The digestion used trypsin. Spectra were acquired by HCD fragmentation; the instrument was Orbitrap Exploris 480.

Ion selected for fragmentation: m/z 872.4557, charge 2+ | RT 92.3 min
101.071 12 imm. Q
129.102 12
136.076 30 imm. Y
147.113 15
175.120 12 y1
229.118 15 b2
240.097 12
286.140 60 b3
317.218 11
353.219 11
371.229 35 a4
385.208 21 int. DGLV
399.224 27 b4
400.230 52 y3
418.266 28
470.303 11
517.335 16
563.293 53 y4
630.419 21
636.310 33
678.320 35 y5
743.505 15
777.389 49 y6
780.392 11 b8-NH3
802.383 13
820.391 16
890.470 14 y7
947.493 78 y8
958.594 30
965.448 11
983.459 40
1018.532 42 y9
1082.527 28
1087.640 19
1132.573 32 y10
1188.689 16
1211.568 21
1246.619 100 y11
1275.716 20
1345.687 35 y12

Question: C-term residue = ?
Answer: That is arginine (R).

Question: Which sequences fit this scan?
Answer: LDGLVNNAGIVDYPQR (99%)
Probable co-eluting peptide: AIHQDAPSYVEQSTESQILVTGIK [z=3] - 147.113 [y1], 317.218 [y3], 418.266 [y4], 517.335 [y5], 630.419 [y6], 636.310 [b6], 743.505 [y7], 820.391 [b8], 958.594 [y9], 983.459 [b9], 1082.527 [b10], 1087.640 [y10], 1188.689 [y11], 1211.568 [b11], 1275.716 [y12]